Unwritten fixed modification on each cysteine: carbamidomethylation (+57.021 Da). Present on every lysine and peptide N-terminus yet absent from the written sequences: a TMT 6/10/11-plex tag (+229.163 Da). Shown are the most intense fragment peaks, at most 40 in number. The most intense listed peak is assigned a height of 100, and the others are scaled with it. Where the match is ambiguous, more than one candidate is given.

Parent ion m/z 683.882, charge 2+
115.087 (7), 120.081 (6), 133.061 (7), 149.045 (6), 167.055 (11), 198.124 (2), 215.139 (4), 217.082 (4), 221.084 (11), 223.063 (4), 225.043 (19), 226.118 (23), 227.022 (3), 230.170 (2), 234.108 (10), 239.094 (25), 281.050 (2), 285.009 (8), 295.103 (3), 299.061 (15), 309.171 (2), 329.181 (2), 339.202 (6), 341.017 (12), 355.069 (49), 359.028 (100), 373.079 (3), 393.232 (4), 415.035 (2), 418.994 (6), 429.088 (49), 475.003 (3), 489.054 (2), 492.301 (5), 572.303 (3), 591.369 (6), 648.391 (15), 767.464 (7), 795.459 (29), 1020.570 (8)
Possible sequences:
- YVVGFPQLTN 99%
Modifications: only the fixed ones
Share of listed intensity explained: 23%
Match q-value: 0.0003
Protein: Outer membrane homotrimeric porin (DQK91_00960, A0A6P1ZL49)
Position in protein: 423-432
Taxon: Oceanidesulfovibrio marinus
Peptide ends: one end was not made by the enzyme
Stretches of unproven order: P6-Q7
Fragment ions:
Imm-F	120.081
y1	133.061
y2-NH3	217.082
cleaved tag	230.170
y2	234.108
y3-H2O	329.181
internal PQL	339.202
b1	393.232
b2	492.301
y5	572.303
b3	591.369
b4	648.391
a5	767.464
b5	795.459
b7	1020.570

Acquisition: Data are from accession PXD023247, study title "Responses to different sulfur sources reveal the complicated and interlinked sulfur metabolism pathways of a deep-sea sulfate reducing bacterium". The material is from Oceanidesulfovibrio marinus. Proteolysis was carried out with trypsin. The instrument was Q Exactive Plus, and the fragmentation method was HCD.